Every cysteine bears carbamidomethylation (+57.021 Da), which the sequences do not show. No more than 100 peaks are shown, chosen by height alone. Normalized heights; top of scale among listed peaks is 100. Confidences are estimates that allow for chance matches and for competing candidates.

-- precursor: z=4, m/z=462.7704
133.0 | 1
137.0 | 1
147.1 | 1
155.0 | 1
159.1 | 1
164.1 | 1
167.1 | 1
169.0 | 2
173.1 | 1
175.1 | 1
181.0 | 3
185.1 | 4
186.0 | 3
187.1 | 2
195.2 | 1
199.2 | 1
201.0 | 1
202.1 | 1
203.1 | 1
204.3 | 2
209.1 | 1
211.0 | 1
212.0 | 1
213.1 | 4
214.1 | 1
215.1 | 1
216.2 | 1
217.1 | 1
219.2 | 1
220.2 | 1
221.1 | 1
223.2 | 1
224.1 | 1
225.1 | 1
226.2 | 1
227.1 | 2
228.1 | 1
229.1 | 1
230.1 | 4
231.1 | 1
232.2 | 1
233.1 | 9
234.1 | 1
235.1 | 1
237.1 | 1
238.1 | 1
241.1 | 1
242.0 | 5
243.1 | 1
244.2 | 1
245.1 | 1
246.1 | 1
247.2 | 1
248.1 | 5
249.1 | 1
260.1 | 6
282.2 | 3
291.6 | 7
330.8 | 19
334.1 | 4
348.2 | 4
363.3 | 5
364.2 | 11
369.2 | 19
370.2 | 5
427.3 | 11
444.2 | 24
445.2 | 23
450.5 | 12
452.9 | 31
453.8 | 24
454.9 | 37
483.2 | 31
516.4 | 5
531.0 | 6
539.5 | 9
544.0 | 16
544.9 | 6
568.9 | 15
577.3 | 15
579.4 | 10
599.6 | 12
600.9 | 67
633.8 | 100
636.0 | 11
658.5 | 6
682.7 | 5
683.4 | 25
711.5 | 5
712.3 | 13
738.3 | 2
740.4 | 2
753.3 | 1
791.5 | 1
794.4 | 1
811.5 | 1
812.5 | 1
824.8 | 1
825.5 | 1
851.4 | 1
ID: LDK[Label:2H(4)]SQIHDIVLVGGSTR[Label:13C(6)] (prob. 0.99)
Monoisotopic mass: 1847.0510 Da | From protein: Heat shock cognate 71 kDa protein (HSPA8, P11142) | Position in protein: 326-342 | Organism: Homo sapiens | Precursor neutral mass: 1847.052 Da
Ion assignments: 185.1 y3 2+; 242.0 y5 2+; 282.2 y2; 291.6 y6 2+; 348.2 y7 2+; 369.2 y3; 370.2 y3 isotope; 483.2 y5; 577.3 b10 2+; 579.4 y16 3+; 633.8 b11 2+; 683.4 b12 2+; 712.3 b13 2+

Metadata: The biological material was derived from Homo sapiens. Sample conditions: strain: 293T; material: cell lysate; extract: streptavidin affinity purification. The enzyme used for digestion was trypsin. These spectra were measured on LTQ Orbitrap Velos. MS2 resolution: low (0.5 m/z tolerance).